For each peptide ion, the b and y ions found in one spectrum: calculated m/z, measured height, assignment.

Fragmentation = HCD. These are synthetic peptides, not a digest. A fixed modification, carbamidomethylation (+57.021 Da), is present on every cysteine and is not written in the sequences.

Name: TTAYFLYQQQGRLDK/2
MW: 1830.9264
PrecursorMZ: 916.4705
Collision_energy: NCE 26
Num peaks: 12
274.14 200 b3
437.20 200 b4
588.35 200 y5
698.37 400 y11²⁺
716.40 200 y6
779.90 400 y12²⁺
815.42 599 y13²⁺
844.46 400 y7
972.52 599 y8
1135.59 999 y9
1248.67 599 y10
1395.74 400 y11

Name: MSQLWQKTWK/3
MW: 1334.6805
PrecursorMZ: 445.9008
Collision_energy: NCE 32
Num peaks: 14
147.11 659 y1
219.08 180 b2
333.19 500 y2
347.14 80 b3
434.24 599 y3
438.74 260 y6²⁺
460.22 40 b4
495.28 400 y7²⁺
559.31 60 y8²⁺
562.33 599 y4
602.83 999 y9²⁺
690.39 599 y5
876.47 999 y6
989.56 599 y7

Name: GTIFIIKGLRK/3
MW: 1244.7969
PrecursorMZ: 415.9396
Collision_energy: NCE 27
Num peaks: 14
147.11 40 y1
159.08 130 b2
272.16 10 b3
301.21 50 y5²⁺
357.75 90 y6²⁺
414.29 220 y7²⁺
415.76 60 b8²⁺
473.32 230 y4
487.83 999 y8²⁺
544.37 879 y9²⁺
594.89 30 y10²⁺
601.41 160 y5
714.50 140 y6
827.58 60 y7

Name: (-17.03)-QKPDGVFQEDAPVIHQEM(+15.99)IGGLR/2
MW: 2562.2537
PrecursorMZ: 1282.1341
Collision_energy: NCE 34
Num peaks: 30
175.12 579 y1
240.13 450 b2
288.20 120 y2
337.19 140 b3
345.22 230 y3
402.25 899 y4
452.21 579 b4
509.24 290 b5
515.33 320 y5
608.30 999 b6
662.37 210 y6
683.37 90 y12²⁺
718.89 60 y13²⁺
755.37 460 b7
776.40 70 y14²⁺
791.41 220 y7
883.43 260 b8
919.47 310 y8
1012.47 180 b9
1056.53 739 y9
1127.50 629 b10
1169.61 180 y10
1198.54 200 b11
1268.68 90 y11
1295.59 70 b12
1365.73 380 y12
1394.66 80 b13
1436.77 310 y13
1507.74 70 b14
1551.79 160 y14

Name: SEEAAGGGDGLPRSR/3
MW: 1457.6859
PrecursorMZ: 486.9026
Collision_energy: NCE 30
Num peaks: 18
175.12 30 y1
217.08 500 b2
258.16 10 y4²⁺
262.15 10 y2
343.21 500 y6²⁺
346.12 190 b3
400.72 20 y7²⁺
417.16 60 b4
429.23 50 y8²⁺
457.74 170 y9²⁺
486.25 999 y10²⁺
488.20 10 b5
515.30 30 y4
521.77 979 y11²⁺
557.29 929 y12²⁺
621.81 999 y13²⁺
685.41 40 y6
686.33 20 y14²⁺